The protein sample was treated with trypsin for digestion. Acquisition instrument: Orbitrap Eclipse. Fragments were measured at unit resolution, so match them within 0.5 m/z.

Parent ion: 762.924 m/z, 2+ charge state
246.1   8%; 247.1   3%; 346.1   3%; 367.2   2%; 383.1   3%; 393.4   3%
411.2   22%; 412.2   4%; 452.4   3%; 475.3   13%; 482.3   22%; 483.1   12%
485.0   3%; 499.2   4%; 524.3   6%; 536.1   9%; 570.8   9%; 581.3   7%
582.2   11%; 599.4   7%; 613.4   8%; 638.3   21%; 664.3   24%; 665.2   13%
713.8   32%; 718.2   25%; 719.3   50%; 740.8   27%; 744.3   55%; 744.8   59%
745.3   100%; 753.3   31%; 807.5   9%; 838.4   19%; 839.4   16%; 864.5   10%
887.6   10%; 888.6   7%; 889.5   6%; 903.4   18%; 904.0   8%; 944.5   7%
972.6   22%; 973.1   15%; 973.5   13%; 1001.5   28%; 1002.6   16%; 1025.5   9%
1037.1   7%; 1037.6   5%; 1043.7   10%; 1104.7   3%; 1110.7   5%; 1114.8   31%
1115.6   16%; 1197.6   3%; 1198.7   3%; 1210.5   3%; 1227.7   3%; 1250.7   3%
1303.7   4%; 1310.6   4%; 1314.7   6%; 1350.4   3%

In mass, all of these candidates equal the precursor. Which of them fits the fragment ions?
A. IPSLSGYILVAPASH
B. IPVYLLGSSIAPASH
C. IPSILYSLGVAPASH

Final answer: C, IPSILYSLGVAPASH. Number of matched b and y ions: 10 for A, 5 for B and 13 for C.

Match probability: 99%
Labelled peaks:
393.4 → b4-H2O
411.2 → y4 or b4
482.3 → y5
524.3 → b5
581.3 → y6
638.3 → y7
838.4 → y9
887.6 → b8
888.6 → b8 iso1
944.5 → b9
1001.5 → y10
1002.6 → y10 iso1
1025.5 → b10-H2O
1043.7 → b10
1114.8 → y11 or b11
1227.7 → y12
1314.7 → y13